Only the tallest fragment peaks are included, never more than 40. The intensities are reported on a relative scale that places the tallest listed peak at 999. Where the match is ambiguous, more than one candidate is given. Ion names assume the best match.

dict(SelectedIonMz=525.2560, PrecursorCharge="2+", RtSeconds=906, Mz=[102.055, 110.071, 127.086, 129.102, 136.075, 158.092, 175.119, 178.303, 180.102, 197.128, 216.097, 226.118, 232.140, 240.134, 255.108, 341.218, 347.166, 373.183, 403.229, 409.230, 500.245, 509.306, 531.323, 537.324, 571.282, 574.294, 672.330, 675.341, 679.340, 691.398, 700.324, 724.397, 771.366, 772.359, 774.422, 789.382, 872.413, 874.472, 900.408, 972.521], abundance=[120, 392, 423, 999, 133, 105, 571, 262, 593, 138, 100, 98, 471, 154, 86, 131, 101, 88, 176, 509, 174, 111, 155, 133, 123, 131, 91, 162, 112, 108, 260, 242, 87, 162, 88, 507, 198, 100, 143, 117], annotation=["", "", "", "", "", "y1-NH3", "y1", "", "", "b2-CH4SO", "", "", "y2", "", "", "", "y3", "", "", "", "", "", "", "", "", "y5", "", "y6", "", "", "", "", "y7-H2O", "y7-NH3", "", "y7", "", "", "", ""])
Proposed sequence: LM[+15.9949]NTNIDGR, 99%
Mods: oxidation on M2
Molecular formula: C41H72N14O16S
Error: +0.3 ppm
Order taken from the database: L1-M2, N5-I6

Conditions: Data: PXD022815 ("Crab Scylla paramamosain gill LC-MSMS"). Sample source (organism): Scylla paramamosain. Protease used: trypsin. Fragmentation was carried out by HCD, with Orbitrap Fusion Lumos as the instrument.